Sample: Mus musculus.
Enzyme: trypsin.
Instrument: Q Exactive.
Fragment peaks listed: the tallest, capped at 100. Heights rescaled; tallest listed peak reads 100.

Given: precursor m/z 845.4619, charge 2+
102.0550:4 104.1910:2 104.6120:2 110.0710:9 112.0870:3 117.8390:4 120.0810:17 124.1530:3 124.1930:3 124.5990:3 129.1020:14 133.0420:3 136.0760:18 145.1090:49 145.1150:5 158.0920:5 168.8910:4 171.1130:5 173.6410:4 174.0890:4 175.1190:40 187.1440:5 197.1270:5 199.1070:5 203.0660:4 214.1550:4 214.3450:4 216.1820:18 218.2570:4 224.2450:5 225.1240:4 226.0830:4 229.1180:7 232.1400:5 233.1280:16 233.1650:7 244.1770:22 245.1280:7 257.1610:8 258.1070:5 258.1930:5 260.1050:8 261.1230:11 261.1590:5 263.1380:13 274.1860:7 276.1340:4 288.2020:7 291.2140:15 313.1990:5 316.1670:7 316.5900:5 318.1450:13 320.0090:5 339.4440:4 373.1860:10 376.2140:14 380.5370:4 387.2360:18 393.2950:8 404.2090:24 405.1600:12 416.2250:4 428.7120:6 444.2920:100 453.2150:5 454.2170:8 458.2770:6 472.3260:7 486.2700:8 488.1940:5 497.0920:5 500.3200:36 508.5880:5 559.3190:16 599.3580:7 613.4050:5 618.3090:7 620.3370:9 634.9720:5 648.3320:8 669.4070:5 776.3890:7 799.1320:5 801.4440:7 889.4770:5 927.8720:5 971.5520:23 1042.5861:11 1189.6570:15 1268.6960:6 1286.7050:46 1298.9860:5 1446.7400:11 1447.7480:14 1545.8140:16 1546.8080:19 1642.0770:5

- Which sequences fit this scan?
  [iTRAQ4plex]-VC[Carbamidomethyl]PFAGILEN[Deamidated]GIVR, probability 99%

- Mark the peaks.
    102.0550 immonium E
  112.0870 immonium R-NH3
  120.0810 immonium F
  133.0420 immonium C(cam)
  145.1090 cleaved tag
  158.0920 y1-NH3
  171.1130 internal GI
  175.1190 y1
  216.1820 a1
  244.1770 b1
  245.1280 internal PF
  257.1610 y2-NH3
  274.1860 y2
  276.1340 internal FAG
  316.1670 internal PFA
  373.1860 internal PFAG
  376.2140 a2
  404.2090 b2
  405.1600 internal C[Carbamidomethyl]PF
  444.2920 y4
  486.2700 internal PFAGI
  559.3190 y5
  599.3580 internal PFAGIL
  620.3370 a4
  648.3320 b4
  776.3890 b6
  801.4440 y7
  889.4770 b7
  971.5520 y9
  1042.5861 y10
  1189.6570 y11
  1268.6960 y12-H2O
  1286.7050 y12
  1446.7400 y13
  1447.7480 y13 13C

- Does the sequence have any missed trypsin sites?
  None were missed.